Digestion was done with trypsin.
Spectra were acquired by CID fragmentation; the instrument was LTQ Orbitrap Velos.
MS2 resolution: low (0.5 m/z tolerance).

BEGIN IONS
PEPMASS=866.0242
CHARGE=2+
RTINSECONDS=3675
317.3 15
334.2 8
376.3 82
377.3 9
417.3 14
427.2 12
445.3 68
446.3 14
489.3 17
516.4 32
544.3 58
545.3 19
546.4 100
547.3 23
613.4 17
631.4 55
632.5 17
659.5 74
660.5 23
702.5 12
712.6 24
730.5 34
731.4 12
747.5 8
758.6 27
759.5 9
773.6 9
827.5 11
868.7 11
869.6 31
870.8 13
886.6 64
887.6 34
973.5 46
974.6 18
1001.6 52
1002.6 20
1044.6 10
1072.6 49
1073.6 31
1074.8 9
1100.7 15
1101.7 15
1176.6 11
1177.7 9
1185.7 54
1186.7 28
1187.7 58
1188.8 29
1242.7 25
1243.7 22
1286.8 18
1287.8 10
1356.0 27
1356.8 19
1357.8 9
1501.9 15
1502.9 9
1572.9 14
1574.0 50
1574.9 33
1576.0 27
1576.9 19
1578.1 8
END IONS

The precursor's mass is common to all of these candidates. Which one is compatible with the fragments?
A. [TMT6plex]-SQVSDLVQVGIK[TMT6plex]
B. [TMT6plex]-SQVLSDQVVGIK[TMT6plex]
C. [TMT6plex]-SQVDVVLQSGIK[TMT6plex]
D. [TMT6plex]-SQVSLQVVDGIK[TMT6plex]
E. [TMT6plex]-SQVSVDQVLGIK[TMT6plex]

It is E, [TMT6plex]-SQVSVDQVLGIK[TMT6plex]. b and y ions matched in the spectrum: 14 for A, 12 for B, 15 for C, 13 for D and 20 for E.

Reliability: confident, 99%
Peaks accounted for:
317.3 b1
376.3 y1
377.3 y1 isotope
417.3 a2
427.2 b2-H2O
445.3 b2
446.3 b2 isotope
489.3 y2
516.4 a3
544.3 b3
545.3 b3 isotope
546.4 y3
547.3 y3 isotope
613.4 b4-H2O
631.4 b4
632.5 b4 isotope
659.5 y4
660.5 y4 isotope
702.5 a5
712.6 b5-H2O
730.5 b5
731.4 b5 isotope
758.6 y5
759.5 y5 isotope
827.5 b6-H2O
869.6 y6-NH3
870.8 y6-NH3 isotope
886.6 y6
887.6 y6 isotope
973.5 b7
974.6 b7 isotope
1001.6 y7
1002.6 y7 isotope
1044.6 a8
1072.6 b8
1073.6 b8 isotope
1100.7 y8
1185.7 b9
1186.7 b9 isotope
1187.7 y9
1188.8 y9 isotope
1242.7 b10
1243.7 b10 isotope
1286.8 y10
1287.8 y10 isotope